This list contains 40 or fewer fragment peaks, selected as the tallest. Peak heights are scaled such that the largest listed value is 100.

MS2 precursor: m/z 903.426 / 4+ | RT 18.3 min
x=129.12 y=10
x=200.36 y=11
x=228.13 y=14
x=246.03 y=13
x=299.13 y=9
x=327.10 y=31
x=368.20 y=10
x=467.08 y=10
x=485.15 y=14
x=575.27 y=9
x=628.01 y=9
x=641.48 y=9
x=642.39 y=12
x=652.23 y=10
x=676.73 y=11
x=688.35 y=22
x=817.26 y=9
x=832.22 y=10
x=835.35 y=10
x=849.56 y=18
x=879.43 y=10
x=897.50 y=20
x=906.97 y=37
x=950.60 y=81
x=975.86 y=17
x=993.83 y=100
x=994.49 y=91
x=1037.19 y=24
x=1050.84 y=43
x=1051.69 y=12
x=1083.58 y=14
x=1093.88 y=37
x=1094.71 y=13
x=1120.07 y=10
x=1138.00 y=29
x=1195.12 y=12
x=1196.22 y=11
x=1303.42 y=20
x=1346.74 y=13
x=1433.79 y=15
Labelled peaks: y6 642.39, y9 897.50, y16²⁺ 849.56, y17²⁺ 906.97, y18²⁺ 950.60, y19²⁺ 993.83, y20²⁺ 1050.84, y21²⁺ 1093.88, y22²⁺ 1138.00, y23²⁺ 1195.12, y25²⁺ 1303.42, y26²⁺ 1346.74, y28²⁺ 1433.79, y31³⁺ 1037.19, b3 246.03, b8 688.35, y1-H2O 129.12, y9-H2O 879.43, b3-H2O 228.13, b4-H2O 327.10, b6-H2O 485.15
Rank 1: SGTVSAGQGSSSSEDSSISSDETDVEVKSPAKPAQAK - 99%
Theoretical neutral mass: 3609.6766 Da
Cleavages seen: 16 of 36
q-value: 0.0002
From protein: Treacle protein (Tcof1, O08784)
Residues: 186-222
Order not fixed by the main ion series: S1-T3, V4-A6, G7-Q8, S13-E14, E22-K28, S29-A31, K32-K37

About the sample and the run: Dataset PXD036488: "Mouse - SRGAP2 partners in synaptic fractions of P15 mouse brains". This one is from Mus musculus. Experimental condition: strain: Swiss; material: brain synaptic membrane fraction; time: postnatal day 15; extract: co-immunoprecipitation, on-bead tryptic digest. Proteins were proteolysed with trypsin. Tandem mass spectra were obtained on Orbitrap Fusion by means of HCD fragmentation. Fragment masses are of low resolution, good to about 0.5 m/z.